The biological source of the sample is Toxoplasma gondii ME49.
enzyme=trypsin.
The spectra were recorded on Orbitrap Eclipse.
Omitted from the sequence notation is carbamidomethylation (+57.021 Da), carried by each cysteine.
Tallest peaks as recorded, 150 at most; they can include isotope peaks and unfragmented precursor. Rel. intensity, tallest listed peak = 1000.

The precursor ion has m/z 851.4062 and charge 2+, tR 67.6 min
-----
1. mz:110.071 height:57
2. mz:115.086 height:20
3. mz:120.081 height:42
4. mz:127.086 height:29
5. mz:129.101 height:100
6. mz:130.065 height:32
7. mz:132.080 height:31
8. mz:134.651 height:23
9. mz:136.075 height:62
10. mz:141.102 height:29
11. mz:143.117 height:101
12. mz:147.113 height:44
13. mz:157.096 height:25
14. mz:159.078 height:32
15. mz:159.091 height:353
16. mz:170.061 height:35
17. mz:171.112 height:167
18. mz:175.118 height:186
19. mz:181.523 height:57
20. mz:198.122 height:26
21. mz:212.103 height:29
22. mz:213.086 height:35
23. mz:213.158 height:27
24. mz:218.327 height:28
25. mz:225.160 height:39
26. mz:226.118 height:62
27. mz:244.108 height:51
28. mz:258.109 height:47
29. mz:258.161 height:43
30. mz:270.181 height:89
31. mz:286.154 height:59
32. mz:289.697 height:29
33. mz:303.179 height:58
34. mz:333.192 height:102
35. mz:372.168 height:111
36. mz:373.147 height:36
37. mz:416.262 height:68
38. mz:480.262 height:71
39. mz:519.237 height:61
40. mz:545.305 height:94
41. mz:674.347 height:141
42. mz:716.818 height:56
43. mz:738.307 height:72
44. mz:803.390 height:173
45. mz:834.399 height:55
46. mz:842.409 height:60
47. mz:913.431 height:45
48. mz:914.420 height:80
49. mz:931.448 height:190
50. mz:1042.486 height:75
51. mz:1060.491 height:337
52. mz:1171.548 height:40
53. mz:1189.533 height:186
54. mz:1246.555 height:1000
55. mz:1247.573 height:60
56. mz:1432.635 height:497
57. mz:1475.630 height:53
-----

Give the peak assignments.
a_2 = 143.117 | immonium W = 159.091 | b_2 = 171.112 | y_1 = 175.118 | int(LV) = 213.158 | int(WG) = 244.108 | int(EQ) = 258.109 | b_3 = 270.181 | y_2-NH3 = 286.154 | y_2 = 303.179 | y_3 = 416.262 | y_4 = 545.305 | y_5 = 674.347 | y_11(2+) = 716.818 | y_6 = 803.390 | parent-H2O(2+) = 842.409 | y_7-H2O = 913.431 | y_7-NH3 = 914.420 | y_7 = 931.448 | y_8-H2O = 1042.486 | y_8 = 1060.491 | y_9 = 1189.533 | y_10 = 1246.555 | y_11 = 1432.635

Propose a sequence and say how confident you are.
GLVWGEEQEEELQR (0.99)